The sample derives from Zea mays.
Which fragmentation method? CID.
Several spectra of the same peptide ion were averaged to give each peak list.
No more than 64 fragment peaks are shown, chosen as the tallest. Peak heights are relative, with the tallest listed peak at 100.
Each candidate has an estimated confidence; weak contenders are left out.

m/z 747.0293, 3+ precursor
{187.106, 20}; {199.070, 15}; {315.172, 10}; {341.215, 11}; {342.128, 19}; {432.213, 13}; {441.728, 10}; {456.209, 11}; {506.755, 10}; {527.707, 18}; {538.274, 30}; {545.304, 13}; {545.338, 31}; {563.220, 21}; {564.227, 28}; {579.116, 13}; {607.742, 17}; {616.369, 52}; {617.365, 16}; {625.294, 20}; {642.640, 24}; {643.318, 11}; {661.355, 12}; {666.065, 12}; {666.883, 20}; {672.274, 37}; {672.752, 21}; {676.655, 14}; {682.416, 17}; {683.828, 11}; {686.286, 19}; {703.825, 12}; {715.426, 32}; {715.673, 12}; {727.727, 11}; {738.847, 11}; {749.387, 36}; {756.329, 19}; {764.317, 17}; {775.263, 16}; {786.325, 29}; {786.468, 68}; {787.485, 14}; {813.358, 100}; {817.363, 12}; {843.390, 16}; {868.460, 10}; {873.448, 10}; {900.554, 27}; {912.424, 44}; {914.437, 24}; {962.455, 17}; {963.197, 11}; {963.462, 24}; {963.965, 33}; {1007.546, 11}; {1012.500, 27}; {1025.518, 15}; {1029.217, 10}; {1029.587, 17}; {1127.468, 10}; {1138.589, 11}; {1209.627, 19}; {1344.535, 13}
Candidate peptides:
#1 DVTPEDLEMALLVGMSPHER (confidence 0.90)
Theoretical neutral mass: 2238.0661 Da | Order taken from the database: D1-T3, P4-M9, S16-R20
Assignments:
m/z 187.11: a2
m/z 342.13: int PED
m/z 625.29: y5
m/z 756.33: y6
m/z 813.36: y7
m/z 912.42: y8
m/z 962.46: y17^2
m/z 1025.52: y9
m/z 1138.59: y10
m/z 1209.63: y11